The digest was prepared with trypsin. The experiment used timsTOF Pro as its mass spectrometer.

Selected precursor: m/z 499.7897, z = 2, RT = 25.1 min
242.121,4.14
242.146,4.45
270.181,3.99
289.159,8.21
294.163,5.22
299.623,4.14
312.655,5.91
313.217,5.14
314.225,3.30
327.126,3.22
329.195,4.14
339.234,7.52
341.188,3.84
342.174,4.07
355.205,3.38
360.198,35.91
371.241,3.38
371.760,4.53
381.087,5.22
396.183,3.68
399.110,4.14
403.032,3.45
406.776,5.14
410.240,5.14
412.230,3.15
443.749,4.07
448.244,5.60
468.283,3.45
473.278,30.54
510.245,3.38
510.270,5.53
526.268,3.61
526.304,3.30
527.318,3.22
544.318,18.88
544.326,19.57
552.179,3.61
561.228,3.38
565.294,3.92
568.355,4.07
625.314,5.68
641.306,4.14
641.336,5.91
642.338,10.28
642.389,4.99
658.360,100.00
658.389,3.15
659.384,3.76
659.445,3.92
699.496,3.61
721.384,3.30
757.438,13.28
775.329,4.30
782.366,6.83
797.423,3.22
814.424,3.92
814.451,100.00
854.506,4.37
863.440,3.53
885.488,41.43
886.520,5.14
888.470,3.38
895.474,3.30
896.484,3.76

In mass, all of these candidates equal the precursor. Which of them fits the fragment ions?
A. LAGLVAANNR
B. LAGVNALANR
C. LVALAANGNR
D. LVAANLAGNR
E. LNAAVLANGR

B, LAGVNALANR. Matching the b and y ions to the spectrum gives 5 for A, 10 for B, 2 for C, 2 for D and 1 for E.

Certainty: very high
Annotated peaks:
  242.146 b3+
  289.159 y2+
  342.174 internal-AGVN
  360.198 y3+
  473.278 y4+
  526.304 b6+
  544.318 y5+
  641.336 y6-NH3+
  658.360 y6+
  757.438 y7+
  797.423 y8-NH3+
  814.451 y8+
  885.488 y9+